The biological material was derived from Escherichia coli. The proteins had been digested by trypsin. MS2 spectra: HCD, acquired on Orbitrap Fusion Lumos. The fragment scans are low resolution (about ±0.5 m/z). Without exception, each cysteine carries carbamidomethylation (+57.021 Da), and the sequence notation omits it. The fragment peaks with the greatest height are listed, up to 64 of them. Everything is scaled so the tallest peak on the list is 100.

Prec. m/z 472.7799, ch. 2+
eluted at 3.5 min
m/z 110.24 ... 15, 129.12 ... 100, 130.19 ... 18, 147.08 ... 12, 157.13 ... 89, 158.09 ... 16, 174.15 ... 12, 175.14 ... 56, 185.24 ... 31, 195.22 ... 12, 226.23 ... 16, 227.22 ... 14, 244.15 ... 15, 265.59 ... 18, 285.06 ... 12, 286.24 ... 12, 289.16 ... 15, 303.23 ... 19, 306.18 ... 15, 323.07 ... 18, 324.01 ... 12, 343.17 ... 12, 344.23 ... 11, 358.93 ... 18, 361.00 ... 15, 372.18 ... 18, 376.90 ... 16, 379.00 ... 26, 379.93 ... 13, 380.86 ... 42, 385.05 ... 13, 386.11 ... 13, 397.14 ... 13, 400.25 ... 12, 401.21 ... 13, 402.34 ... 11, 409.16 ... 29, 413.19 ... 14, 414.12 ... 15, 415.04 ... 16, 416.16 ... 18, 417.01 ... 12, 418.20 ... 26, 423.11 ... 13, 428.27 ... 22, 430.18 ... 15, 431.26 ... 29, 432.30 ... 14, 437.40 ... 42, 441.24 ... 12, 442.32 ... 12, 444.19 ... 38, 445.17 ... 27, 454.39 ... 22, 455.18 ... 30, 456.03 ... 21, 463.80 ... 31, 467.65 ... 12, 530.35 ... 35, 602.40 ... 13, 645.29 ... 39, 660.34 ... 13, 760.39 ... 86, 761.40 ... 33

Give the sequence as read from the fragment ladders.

The neutral mass is 943.545 Da for the 2+ precursor at m/z 472.7799.

Reading the y ions from the C-terminus, with water plus a proton (19.018) as the start:
y1 175.14: +156.12 = R
y2 303.23: +128.09 = K/Q
y3 431.26: +128.03 = K/Q
y4 530.35: +99.09 = V
y5 645.29: +114.94 = D
y6 760.39: +115.10 = D
What remains between the final y ion and the whole peptide (MH+)? 184.16 = a gap that may be A + L/I, or P + S (this step gives no order)

Partial sequence: <gap 184.16>DDV(K/Q)(K/Q)R.

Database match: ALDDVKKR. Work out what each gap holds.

Gap 184.16 -> AL (184.121)
The whole peptide comes to 943.545 Da, against 943.545 measured.

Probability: 99%
Explained peaks: {"y1 +R": 175.14, "y2 +K": 303.23, "y3 +K": 431.26, "y4 +V": 530.35, "y5 +D": 645.29, "y6 +D": 760.39, "y6(2+)": 380.86, "y7(2+) +L": 437.40, "b2 +AL": 185.24, "b4-H2O": 397.14, "a2": 157.13, "p-H2O(2+)": 463.80, "y6 13C": 761.40}